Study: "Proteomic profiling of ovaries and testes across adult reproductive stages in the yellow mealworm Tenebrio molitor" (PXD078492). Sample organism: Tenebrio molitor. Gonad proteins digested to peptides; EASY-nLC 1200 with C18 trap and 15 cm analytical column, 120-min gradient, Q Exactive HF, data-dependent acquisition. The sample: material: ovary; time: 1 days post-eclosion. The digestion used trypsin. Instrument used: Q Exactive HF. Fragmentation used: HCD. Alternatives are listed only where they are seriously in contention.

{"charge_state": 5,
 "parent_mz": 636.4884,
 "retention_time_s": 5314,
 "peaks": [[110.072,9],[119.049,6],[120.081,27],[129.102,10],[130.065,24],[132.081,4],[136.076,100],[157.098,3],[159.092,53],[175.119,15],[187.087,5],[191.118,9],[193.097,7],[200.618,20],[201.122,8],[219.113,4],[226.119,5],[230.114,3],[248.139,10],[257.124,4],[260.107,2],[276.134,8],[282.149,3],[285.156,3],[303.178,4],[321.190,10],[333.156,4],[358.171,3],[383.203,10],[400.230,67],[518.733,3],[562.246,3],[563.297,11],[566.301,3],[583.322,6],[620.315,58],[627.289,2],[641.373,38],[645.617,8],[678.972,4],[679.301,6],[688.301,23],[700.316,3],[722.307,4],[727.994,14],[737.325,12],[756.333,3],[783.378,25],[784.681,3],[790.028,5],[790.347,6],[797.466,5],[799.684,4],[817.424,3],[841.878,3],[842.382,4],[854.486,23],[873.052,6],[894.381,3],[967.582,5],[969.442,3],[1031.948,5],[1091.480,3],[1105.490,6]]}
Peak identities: no ion series assigned
Proposed sequence: unassigned
Observed mass: 3177.406 Da